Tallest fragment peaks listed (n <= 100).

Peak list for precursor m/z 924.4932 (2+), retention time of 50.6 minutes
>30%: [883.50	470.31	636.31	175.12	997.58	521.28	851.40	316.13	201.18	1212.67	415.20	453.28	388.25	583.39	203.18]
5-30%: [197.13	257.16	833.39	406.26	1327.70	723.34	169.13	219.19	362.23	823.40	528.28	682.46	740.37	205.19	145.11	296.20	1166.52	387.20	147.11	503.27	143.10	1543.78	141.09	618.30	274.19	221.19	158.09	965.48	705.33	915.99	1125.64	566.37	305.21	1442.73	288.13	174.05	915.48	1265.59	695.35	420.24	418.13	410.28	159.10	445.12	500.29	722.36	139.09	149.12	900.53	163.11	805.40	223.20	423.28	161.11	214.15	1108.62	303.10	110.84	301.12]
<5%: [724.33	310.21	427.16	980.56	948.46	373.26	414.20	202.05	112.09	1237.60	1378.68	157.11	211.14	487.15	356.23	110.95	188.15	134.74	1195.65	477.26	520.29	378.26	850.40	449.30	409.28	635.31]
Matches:
1) [iTRAQ8plex]-TDDSQPW[Dioxidation]VLPVVR | fairly high
PTMs: an iTRAQ 8-plex tag on the N-terminus and dioxidation on W7 | Calculated mass: 1846.9732 Da | Precursor mass error: -0.7 ppm | Intensity explained: 73% | Protein match: Aspartate aminotransferase, cytoplasmic (Got1, P13221) | Protein positions: 43-55 | Order not shown by the fragments: none
Fragment assignments: 175.12 (y1 +R); 274.19 (y2 +V); 373.26 (y3 +V); 470.31 (y4 +P); 583.39 (y5 +L); 682.46 (y6 +V); 900.53 (y7 +W[Dioxidation]); 997.58 (y8 +P); 1125.64 (y9 +Q); 1212.67 (y10 +S); 1327.70 (y11 +D); 1442.73 (y12 +D); 406.26 (b1 +[iTRAQ8plex]-T); 521.28 (b2 +D); 636.31 (b3 +D); 723.34 (b4 +S); 851.40 (b5 +Q); 948.46 (b6 +P); 1166.52 (b7 +W[Dioxidation]); 1265.59 (b8 +V); 1378.68 (b9 +L); 157.11 (y1-H2O); 158.09 (y1-NH3); 257.16 (y2-NH3); 356.23 (y3-NH3); 453.28 (y4-NH3); 566.37 (y5-NH3); 883.50 (y7-NH3); 980.56 (y8-NH3); 1108.62 (y9-NH3); 1195.65 (y10-NH3); 503.27 (b2-H2O); 618.30 (b3-H2O); 705.33 (b4-H2O); 833.39 (b5-H2O); 378.26 (a1); 695.35 (a4); 823.40 (a5); 1237.60 (a8); 915.48 (precursor-H2O²⁺); 915.99 (precursor-NH3²⁺); 169.13 (PV-CO internal); 197.13 (PV internal); 211.14 (LP internal); 288.13 (PW[Dioxidation]-CO internal); 296.20 (PVV internal); 310.21 (VLP internal); 316.13 (PW[Dioxidation] internal); 409.28 (VLPV internal); 415.20 (PW[Dioxidation]V internal); 528.28 (PW[Dioxidation]VL internal); 112.09 (imm R-NH3); 305.21 (tag ion)

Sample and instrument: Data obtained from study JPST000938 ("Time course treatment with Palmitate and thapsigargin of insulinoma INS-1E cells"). Taxon: Rattus rattus. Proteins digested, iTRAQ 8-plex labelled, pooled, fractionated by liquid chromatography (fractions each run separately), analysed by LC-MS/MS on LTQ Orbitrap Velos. The sample: material: INS-1E insulinoma cells; strain: INS-1E. Digested with trypsin. Mass spectrometer: LTQ Orbitrap Velos. Fragmentation method: HCD.